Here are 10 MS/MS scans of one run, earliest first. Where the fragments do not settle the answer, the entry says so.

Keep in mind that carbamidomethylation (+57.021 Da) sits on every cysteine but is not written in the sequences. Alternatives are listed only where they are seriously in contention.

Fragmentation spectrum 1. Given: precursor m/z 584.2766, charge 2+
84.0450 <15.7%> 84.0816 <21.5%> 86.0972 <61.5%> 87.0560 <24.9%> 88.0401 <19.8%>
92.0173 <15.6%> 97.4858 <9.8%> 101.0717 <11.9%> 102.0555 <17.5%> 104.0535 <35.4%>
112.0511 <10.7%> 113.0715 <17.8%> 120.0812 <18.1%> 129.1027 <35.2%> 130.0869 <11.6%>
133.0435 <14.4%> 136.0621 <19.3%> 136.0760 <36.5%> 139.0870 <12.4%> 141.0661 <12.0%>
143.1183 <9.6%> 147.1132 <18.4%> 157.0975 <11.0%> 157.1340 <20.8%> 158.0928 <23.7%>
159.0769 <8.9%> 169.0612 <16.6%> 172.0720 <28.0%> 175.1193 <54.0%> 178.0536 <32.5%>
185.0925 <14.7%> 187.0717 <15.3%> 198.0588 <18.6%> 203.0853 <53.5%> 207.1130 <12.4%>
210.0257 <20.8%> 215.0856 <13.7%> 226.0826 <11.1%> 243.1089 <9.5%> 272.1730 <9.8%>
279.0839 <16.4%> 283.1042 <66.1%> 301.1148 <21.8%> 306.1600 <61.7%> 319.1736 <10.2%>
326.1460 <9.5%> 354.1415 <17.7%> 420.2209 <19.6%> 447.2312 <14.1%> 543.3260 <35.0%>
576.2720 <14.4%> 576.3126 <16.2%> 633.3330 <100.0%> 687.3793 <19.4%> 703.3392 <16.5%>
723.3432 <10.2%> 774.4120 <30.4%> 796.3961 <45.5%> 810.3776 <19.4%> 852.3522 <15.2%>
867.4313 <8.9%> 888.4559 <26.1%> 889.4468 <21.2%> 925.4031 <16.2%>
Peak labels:
  175.12 y1 +R
  543.33 y5
  687.38 y7 +GS
  774.41 y8 +S
  888.46 y9 +N
  279.08 b2 +M[Oxidation]M
  158.09 y1-17
  215.09 b2-64
  86.10 L/I immonium
  87.06 N immonium
  104.05 M immonium
Best hit: M[Oxidation]MNSGSPGTLR as its M+1 isotope
Confidence in the match: 0.60
Close rivals: MM[Oxidation]NSGSPGTLR as its M+1 isotope (confidence 0.25)
Same sequence; the site is what is uncertain.

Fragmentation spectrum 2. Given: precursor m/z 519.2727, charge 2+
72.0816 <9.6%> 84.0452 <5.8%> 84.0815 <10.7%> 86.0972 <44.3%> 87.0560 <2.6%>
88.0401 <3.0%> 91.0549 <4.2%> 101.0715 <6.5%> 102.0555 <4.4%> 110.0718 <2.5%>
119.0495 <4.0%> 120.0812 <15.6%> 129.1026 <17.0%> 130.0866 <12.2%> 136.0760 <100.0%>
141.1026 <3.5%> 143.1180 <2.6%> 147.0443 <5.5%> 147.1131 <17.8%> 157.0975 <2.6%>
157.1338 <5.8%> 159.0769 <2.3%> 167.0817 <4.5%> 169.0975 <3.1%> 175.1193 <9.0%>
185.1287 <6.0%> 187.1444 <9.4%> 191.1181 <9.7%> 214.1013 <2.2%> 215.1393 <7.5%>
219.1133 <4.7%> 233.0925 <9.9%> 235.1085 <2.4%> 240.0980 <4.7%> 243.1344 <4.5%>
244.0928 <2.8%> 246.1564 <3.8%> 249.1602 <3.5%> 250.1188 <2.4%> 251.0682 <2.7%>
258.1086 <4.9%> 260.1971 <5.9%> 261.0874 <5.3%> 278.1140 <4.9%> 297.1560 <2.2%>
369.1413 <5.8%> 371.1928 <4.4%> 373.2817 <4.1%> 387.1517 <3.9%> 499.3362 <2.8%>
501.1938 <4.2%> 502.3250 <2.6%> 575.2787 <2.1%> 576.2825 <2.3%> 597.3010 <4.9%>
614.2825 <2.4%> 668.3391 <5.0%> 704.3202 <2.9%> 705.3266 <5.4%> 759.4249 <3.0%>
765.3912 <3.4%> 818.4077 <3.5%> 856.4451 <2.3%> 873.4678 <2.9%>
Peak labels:
  147.11 y1 +K
  260.20 y2 +I
  373.28 y3 +L
  502.33 y4 +E
  759.42 y6 +EQ
  873.47 y7 +N
  278.11 b2 +YN
  129.10 y1-18
  130.09 y1-17
  856.45 y7-17
  261.09 b2-17
  250.12 a2
  215.14 internal-EL-28
  240.10 internal-EQ-18
  243.13 internal-EL
  244.09 internal-NE
  258.11 internal-EQ
  369.14 internal-EQE-18
  371.19 internal-QEL
  387.15 internal-EQE
  501.19 internal-NEQE
  84.05 E-18 immonium
  84.08 K-17 immonium
  86.10 L/I immonium
  87.06 N immonium
  101.07 Q immonium
  102.06 E immonium
  136.08 Y immonium
Best hit: YNEQELIK as its M+1 isotope
Confidence in the match: 0.99

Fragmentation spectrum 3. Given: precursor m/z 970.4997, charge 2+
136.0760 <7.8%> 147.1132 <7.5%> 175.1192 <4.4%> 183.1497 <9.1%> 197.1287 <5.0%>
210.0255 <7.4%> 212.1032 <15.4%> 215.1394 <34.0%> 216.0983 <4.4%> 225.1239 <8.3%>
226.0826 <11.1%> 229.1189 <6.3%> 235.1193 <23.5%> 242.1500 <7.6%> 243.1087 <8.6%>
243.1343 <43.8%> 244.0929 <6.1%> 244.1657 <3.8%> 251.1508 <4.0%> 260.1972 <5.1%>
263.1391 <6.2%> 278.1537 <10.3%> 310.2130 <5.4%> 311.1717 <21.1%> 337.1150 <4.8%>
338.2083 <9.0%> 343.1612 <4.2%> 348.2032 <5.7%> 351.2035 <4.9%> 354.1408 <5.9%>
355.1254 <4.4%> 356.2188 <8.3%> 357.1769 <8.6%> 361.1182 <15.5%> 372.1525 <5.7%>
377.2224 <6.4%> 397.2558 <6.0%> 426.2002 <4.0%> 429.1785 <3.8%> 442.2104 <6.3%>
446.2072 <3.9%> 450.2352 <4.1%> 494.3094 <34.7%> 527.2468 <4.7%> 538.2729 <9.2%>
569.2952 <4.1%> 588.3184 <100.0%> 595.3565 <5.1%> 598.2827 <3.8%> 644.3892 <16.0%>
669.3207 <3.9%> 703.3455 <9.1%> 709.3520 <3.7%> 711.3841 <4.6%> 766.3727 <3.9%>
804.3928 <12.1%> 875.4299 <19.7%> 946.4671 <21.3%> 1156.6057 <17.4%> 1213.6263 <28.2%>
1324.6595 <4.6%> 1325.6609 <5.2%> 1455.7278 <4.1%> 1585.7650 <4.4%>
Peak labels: no ion series assigned
Best hit: no peptide assigned

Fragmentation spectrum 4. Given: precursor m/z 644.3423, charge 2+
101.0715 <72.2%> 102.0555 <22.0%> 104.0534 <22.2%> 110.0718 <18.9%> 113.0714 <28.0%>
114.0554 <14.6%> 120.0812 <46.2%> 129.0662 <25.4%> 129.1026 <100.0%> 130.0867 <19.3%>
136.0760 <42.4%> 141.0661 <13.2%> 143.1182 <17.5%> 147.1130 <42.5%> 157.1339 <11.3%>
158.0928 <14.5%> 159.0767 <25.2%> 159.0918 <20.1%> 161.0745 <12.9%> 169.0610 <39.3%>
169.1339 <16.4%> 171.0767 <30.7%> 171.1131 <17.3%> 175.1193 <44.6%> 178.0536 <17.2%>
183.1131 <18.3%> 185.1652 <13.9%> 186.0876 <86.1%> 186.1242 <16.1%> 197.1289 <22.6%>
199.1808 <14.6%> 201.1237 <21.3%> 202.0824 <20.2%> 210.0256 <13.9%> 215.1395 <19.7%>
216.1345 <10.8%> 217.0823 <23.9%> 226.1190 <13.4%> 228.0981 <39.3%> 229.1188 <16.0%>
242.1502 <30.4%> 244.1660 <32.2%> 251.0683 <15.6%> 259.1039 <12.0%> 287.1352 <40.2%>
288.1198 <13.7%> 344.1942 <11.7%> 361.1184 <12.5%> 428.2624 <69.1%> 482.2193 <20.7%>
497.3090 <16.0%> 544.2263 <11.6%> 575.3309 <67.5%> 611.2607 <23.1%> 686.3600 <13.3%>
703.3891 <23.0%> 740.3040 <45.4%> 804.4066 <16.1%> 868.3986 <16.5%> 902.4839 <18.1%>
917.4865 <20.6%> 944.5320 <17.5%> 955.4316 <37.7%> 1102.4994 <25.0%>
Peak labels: no ion series assigned
Best hit: unassigned

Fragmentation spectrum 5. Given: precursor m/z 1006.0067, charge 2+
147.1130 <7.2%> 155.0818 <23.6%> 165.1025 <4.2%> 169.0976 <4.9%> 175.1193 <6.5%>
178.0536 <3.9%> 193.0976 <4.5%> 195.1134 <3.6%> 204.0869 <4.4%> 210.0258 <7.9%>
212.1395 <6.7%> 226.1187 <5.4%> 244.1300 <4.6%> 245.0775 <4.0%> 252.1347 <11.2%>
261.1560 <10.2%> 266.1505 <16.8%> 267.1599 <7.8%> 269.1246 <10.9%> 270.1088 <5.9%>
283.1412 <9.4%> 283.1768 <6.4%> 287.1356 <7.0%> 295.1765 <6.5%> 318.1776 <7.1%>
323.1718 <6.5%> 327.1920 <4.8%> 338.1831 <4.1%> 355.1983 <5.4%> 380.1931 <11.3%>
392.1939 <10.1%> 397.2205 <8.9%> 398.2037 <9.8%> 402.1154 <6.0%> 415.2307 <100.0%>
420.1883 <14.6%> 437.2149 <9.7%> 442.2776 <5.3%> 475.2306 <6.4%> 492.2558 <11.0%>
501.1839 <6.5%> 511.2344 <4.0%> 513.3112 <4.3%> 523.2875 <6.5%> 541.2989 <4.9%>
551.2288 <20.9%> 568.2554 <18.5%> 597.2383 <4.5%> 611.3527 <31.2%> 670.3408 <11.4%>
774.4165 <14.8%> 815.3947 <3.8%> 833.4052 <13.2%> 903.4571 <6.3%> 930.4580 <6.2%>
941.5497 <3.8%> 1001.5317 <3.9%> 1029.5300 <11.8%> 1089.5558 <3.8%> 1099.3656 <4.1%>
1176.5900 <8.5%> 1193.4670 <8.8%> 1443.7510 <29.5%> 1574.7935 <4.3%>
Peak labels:
  147.11 y1 +K
  261.16 y2 +N
  318.18 y3 +G
  415.23 y4 +P
  611.35 y6 +PV
  155.08 b2 +GP
  252.13 b3 +P
  323.17 b4 +A
  437.21 b5 +N
  568.26 b6 +M
  244.13 y2-17
  397.22 y4-18
  398.20 y4-17
  420.19 b5-17
  551.23 b6-17
  295.18 a4
  169.10 internal-PA
  195.11 internal-PP
  266.15 internal-PPA
  269.12 internal-PGN
  283.14 internal-PAN
  380.19 internal-PPAN
  511.23 internal-PPANM
Best hit: GPPANMPGVNSVEFPVPGNK as its M+3 isotope
Confidence in the match: 0.95

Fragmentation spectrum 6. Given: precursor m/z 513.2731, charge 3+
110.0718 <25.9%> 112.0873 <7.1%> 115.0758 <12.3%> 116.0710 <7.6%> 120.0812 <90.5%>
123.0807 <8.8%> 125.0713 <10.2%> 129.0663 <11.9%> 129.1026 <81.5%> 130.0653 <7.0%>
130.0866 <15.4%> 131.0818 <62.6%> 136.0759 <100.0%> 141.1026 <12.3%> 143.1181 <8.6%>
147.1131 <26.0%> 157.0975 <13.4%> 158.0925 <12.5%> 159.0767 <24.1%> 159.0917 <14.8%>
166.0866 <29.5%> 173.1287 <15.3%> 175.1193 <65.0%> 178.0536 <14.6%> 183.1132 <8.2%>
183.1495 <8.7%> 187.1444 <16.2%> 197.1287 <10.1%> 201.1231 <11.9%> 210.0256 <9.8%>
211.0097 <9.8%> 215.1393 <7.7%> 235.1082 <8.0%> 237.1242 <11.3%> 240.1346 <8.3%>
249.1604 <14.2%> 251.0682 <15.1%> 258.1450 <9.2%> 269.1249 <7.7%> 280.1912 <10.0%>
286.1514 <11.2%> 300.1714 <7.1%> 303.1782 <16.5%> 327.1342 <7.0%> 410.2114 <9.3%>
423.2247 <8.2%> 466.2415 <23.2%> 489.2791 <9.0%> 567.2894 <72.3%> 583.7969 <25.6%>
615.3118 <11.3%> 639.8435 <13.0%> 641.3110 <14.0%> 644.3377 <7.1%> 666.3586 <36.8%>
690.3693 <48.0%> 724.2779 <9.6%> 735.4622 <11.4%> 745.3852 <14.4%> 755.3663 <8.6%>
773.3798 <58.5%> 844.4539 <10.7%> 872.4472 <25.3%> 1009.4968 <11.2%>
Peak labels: no ion series assigned
Best hit: no confident match

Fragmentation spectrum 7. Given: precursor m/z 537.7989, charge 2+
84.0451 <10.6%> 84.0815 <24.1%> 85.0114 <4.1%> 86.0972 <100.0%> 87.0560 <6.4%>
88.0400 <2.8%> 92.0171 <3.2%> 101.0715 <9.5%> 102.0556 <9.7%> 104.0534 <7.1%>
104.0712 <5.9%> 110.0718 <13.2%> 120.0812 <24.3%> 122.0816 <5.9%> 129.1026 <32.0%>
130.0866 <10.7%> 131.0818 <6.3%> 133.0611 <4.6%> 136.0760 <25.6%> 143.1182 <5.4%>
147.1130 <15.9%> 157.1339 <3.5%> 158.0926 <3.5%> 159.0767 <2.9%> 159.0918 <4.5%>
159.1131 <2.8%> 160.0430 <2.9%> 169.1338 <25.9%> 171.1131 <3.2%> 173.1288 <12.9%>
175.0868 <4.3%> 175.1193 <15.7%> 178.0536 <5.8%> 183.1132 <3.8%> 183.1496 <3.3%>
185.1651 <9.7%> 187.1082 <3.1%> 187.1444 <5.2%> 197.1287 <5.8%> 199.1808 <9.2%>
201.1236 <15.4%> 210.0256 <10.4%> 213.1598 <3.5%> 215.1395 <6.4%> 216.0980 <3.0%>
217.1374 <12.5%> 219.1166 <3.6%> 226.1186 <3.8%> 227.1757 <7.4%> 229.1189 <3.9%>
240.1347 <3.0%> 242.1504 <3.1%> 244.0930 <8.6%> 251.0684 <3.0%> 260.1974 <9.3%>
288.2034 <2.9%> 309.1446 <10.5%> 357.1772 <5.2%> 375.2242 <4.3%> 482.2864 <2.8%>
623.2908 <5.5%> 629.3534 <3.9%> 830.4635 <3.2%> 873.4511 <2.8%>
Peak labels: no ion series assigned
Best hit: unassigned

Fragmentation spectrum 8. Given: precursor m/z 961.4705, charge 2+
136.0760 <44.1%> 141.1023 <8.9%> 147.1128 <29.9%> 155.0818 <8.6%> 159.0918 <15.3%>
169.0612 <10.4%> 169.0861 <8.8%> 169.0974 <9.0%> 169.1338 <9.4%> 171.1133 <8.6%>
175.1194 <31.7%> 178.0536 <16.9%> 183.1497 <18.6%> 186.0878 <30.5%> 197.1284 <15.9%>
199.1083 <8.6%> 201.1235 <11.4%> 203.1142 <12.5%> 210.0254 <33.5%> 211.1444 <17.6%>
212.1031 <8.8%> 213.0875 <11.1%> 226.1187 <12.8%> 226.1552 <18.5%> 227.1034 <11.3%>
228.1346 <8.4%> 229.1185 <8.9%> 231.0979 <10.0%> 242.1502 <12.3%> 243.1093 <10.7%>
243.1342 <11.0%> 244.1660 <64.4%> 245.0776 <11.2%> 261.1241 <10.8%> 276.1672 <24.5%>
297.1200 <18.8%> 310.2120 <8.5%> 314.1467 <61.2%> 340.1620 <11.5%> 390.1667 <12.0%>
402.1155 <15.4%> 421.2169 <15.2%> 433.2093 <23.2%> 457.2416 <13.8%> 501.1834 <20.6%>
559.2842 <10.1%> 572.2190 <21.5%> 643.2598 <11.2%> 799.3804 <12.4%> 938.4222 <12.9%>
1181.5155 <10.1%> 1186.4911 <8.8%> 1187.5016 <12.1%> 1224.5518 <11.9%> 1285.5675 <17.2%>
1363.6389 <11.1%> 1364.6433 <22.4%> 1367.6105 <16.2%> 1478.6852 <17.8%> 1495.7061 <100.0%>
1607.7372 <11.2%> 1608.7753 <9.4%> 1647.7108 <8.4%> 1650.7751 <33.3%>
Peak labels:
  147.11 y1 +K
  244.17 y2 +P
  1186.49 y10
  1285.57 y11 +V
  1495.71 y13 +PL
  1608.78 y14 +L
  186.09 b2 +AN
  314.15 b3 +Q
  1364.64 b12
  1607.74 b14 +EN
  226.16 y2-18
  1478.69 y13-17
  169.06 b2-17
  297.12 b3-17
  310.21 internal-PLV
  1187.50 y10 iso1
Best hit: ANQLPLVTEFNDENAPK with a sodium ion in place of a proton (+21.982 Da); the site is not settled
Confidence in the match: 0.90

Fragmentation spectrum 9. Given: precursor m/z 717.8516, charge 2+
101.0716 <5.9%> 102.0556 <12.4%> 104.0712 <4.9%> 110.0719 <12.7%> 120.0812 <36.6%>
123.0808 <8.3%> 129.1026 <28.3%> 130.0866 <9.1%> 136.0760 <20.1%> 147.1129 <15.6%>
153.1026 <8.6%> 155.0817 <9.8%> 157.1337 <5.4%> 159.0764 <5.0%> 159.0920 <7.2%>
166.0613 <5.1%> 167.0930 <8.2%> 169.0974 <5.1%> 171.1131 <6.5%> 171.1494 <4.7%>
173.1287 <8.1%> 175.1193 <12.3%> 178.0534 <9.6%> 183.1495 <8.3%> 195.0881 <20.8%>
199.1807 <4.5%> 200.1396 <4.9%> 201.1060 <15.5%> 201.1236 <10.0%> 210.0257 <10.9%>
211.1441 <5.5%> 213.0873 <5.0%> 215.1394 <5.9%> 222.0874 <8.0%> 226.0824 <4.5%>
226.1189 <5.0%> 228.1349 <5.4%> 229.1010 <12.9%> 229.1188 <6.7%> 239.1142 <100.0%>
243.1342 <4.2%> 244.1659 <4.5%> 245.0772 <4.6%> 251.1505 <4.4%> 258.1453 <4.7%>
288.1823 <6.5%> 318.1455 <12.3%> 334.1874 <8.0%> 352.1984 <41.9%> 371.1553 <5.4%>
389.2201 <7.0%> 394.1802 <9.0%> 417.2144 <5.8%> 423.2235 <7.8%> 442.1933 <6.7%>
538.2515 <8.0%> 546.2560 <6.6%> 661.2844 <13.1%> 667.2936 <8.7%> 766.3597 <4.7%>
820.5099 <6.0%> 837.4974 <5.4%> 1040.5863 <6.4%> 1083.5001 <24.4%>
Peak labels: no ion series assigned
Best hit: no reliable match

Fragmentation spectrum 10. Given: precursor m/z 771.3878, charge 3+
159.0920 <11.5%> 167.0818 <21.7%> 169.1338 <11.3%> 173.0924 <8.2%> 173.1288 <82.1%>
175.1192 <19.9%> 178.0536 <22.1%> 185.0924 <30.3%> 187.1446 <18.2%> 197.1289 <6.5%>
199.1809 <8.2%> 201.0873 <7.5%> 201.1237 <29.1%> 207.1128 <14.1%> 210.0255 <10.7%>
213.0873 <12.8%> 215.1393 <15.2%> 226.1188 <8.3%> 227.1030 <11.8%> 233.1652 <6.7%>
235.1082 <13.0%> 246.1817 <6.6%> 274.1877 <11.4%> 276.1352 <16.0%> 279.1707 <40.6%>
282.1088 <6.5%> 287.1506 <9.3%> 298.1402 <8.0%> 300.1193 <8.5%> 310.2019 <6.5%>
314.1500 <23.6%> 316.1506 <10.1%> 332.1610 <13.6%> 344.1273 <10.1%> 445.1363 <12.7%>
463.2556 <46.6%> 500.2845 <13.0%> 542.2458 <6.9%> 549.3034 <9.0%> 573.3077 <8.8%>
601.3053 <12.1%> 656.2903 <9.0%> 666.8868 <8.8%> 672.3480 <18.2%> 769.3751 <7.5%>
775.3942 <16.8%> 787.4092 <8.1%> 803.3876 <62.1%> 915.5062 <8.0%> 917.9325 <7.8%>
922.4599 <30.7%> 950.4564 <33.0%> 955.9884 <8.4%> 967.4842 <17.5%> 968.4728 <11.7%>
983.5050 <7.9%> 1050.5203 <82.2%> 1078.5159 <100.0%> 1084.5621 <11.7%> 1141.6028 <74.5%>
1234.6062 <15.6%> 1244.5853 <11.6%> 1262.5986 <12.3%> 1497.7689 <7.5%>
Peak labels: no ion series assigned
Best hit: unidentified

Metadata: Protein digestion was performed with trypsin. These are HCD spectra acquired on Q Exactive.